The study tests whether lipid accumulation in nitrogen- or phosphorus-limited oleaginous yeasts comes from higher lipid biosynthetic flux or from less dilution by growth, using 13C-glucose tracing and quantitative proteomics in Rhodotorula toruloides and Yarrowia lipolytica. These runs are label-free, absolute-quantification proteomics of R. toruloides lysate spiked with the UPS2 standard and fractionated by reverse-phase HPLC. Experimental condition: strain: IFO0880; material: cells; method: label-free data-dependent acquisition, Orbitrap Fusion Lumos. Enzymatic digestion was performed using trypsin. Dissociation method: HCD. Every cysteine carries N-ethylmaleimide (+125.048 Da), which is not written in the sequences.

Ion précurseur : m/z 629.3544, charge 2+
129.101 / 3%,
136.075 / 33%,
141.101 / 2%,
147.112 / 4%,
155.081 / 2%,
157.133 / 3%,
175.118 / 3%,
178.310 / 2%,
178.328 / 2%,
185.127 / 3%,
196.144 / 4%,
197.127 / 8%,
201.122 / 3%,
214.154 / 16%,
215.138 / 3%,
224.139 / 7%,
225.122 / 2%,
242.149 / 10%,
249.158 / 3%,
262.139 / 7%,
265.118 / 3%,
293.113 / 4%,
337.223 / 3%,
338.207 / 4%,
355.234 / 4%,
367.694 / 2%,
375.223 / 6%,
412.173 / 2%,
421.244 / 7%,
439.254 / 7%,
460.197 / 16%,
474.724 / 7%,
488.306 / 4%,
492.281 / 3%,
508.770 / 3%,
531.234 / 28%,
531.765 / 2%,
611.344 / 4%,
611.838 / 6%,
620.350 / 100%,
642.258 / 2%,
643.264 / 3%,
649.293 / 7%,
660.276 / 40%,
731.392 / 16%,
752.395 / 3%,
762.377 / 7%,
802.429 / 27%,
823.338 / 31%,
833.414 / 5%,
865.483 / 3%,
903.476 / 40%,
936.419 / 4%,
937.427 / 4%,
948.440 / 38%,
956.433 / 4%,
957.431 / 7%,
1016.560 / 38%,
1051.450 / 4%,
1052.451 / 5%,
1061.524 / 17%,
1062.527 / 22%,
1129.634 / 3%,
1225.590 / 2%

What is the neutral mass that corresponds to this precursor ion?
1256.694 Da, the result of (m/z minus 1.00728) times 2.

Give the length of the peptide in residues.
Residues: 11.

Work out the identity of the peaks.
y1-H2O+: 129.101
y1+: 147.112
int LT-H2O: 197.127
a2+: 214.154
int LT: 215.138
b2-H2O+: 224.139
b2-NH3+: 225.122
b2+: 242.149
y2+: 262.139
b3-H2O+: 337.223
b3-NH3+: 338.207
b3+: 355.234
y3+: 375.223
b4-NH3+: 439.254
y4+: 488.306
precursor-H2O++: 620.350
y6+: 731.392
b7-H2O+: 752.395
y7+: 802.429
b8-H2O+: 865.483
y8+: 903.476
y9+: 1016.560
y10+: 1129.634

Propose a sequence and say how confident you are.
QLLTANELLDK
Assignment confidence: secure
Other possibilities: none close
Probable co-eluting peptide: AYREELADLYEAGCR, charge 3, m/z 628.62; its peaks: y1+ 175.118, y3+ 460.197, y4+ 531.234, b5+ 649.293, y5+ 660.276, b6+ 762.377, y6+ 823.338, b7+ 833.414, y7+ 936.419, b8+ 948.440, y8+ 1051.450, b9+ 1061.524